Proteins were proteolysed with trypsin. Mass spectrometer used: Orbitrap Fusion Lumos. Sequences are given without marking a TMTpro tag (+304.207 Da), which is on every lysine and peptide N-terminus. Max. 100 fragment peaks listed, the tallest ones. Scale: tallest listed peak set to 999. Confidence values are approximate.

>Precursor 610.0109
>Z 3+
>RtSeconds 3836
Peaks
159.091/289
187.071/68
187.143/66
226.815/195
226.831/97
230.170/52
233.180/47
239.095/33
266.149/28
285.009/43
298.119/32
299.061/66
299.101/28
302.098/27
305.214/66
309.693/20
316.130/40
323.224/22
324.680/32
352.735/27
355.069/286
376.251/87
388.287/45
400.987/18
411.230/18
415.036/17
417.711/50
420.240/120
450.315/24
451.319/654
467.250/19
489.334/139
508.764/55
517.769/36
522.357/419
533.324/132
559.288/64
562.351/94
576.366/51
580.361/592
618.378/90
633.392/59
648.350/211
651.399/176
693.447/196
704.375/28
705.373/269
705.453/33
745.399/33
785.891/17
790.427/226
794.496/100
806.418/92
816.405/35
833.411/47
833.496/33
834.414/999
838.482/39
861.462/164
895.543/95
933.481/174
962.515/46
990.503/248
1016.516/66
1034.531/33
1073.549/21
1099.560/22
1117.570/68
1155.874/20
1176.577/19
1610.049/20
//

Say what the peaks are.
y1 +K = 451.32; y2 +E = 580.36; y3 +L = 693.45; y4 +T = 794.50; y5 +T = 895.54; b1 +D = 420.24; b2 +I = 533.32; b3 +D = 648.35; b4 +G = 705.37; b5 +E = 834.41; b6 +V = 933.48; b7 +T = 1034.53; y2-H2O = 562.35; b5-H2O = 816.41; b7-H2O = 1016.52; b8-H2O = 1117.57; a5 = 806.42; GE internal = 187.07; DGE internal = 302.10; tag ion = 305.21

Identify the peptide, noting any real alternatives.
{"DIDGEVTTLEK": 0.99}
Probably co-isolated: ALEGDAEWEAK (3+, m/z 609.66): b2 = 489.33; y2 = 522.36; b3 = 618.38; y3 = 651.40; b5 = 790.43; b6 = 861.46; b7 = 990.50; b8 = 1176.58